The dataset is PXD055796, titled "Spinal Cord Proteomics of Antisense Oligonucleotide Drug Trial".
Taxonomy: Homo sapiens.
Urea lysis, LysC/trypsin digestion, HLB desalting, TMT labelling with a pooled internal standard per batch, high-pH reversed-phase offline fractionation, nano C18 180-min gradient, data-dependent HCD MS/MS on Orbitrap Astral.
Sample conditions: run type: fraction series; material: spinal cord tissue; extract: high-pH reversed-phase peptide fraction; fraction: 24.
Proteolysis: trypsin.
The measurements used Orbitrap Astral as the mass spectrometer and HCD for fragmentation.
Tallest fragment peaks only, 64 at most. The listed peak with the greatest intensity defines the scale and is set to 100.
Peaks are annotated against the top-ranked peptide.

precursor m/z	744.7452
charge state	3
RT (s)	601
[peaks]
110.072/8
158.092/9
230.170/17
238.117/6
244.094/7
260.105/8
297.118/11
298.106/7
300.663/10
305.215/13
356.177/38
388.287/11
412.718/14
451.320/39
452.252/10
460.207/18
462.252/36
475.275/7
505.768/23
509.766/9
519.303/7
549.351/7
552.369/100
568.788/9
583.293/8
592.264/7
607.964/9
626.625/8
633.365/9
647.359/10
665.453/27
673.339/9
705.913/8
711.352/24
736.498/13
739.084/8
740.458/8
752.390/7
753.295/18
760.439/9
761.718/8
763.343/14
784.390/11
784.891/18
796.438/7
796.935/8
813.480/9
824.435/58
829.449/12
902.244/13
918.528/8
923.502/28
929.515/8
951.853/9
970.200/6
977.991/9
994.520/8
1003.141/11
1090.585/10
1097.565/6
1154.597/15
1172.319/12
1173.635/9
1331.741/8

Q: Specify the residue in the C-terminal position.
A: Lysine, symbol K.

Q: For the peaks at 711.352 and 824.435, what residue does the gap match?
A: Observed 113.083, residue mass 113.084, matched to leucine or isoleucine (L/I).

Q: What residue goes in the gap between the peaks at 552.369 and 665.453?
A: They sit 113.084 apart, and that matches leucine or isoleucine (L/I) (residue mass 113.084).

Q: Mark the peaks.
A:
451.32	y1
552.37	y2
665.45	y3
736.50	y4
452.25	b1
583.29	b2
711.35	b3
824.44	b4
923.50	b5
1097.57	b7
1154.60	b8
760.44	b4-CH4SO
1090.59	b8-CH4SO
796.44	a4
305.22	whole tag

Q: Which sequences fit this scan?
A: [TMTpro]-M[Oxidation]MQLVSSGVENALTK[TMTpro], 0.95

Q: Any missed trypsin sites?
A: No, none.